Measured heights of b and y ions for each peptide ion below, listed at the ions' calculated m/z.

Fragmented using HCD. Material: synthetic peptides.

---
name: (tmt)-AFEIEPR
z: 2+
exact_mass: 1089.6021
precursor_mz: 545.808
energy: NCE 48
mz_values: [175.119,272.172,301.207,448.276,514.298,577.318,690.402,790.409,819.445]
intensity_values: [65,100,34,34,9,80,10,2,4]
assignment: ["y1","y2","b1","b2","y4","b3","b4","y6","b5"]

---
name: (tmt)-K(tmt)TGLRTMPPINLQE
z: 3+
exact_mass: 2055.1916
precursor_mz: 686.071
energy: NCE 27
mz_values: [148.060,276.119,294.218,389.203,503.246,558.369,587.428,623.889,672.415,720.942,777.484,810.436,834.505,891.047,955.077]
intensity_values: [6,23,1,6,3,2,1,18,7,4,38,4,100,47,4]
assignment: ["y1","y2","b1++","y3","y4","b6++","b1","b7++","b8++","b9++","b10++","y7","b11++","b12++","b13++"]

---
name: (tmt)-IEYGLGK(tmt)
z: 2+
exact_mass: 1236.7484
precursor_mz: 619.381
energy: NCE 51
mz_values: [343.254,376.276,433.297,472.297,546.381,603.403,635.360,692.382,766.466,805.466,862.487,895.509]
intensity_values: [86,24,42,100,10,16,23,25,8,1,1,3]
assignment: ["b1","y1","y2","b2","y3","y4","b3","b4","y5","b5","b6","y6"]

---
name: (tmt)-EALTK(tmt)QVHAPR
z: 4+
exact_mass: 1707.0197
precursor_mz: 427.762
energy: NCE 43
mz_values: [175.119,240.638,272.172,343.209,359.213,430.250,480.268,501.323,532.830,543.334,565.353,579.336,583.354,614.887,644.382,675.414,707.395]
intensity_values: [48,25,48,55,45,100,55,68,4,32,33,10,4,4,7,2,4]
assignment: ["y1","y4++","y2","y3","b1","b2","y4","b5++","y7++","b3","b6++","y5","y8++","b7++","b4","y10++","y6"]